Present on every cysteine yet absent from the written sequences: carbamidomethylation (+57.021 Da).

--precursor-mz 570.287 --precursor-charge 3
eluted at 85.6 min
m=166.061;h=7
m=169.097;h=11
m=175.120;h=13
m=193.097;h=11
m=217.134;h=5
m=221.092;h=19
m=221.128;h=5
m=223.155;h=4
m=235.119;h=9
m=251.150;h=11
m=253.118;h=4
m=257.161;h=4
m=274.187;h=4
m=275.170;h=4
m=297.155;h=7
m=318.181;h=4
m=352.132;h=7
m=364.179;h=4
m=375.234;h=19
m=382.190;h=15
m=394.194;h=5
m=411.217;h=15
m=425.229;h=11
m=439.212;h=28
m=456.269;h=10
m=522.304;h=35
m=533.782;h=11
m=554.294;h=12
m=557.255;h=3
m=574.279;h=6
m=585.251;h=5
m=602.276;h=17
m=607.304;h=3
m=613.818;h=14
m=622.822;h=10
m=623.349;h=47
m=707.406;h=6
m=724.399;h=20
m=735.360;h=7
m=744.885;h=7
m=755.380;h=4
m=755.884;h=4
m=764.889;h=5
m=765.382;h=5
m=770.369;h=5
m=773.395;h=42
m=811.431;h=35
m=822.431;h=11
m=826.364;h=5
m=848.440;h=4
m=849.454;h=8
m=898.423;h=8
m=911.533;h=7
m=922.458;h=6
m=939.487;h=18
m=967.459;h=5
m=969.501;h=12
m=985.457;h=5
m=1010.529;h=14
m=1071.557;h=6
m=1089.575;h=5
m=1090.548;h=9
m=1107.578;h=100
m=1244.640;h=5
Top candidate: YGMIHPAQSTTFTVR
Estimated confidence: confident
Molecular formula: C76H117N21O22S
Calculated monoisotopic mass: 1707.8403 Da
Matched intensity: 76%
Bonds covered: 14 of 14
Protein match: Peroxiredoxin (aq_858, O67024)
Organism: Aquifex aeolicus
Residues whose order the peaks leave open: none
Peak annotations: 169.10: int(PA) | 175.12: y1 | 193.10: a2 | 221.09: b2 | 223.16: int(IH-CO) | 235.12: int(HP) | 251.15: int(IH) | 257.16: y2-NH3 | 274.19: y2 | 297.16: int(PAQ) | 352.13: b3 | 375.23: y3 | 382.19: int(MIH) | 439.21: int(GMIH) | 522.30: y4 | 554.29: y10^2+ | 574.28: a5 | 602.28: b5 | 613.82: y11-H2O^2+ | 622.82: y11^2+ | 623.35: y5 | 724.40: y6 | 744.89: y13^2+ | 764.89: y14-NH3^2+ | 770.37: b7 | 773.40: y14^2+ | 811.43: y7 | 898.42: b8 | 922.46: y8-NH3 | 939.49: y8 | 985.46: b9 | 1010.53: y9 | 1089.58: y10-H2O | 1090.55: y10-NH3 | 1107.58: y10 | 1244.64: y11

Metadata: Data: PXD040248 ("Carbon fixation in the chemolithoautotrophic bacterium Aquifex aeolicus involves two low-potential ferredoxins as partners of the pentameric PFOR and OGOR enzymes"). The sample was obtained from Aquifex aeolicus. Conditions of this sample: strain: VF5; material: cells; medium: SME mineral medium with thiosulfate under H2/CO2; time: late exponential phase; extract: total protein extract (5% SDS), S-Trap digestion. The sample was digested using trypsin. Instrument and fragmentation method: Q Exactive, HCD.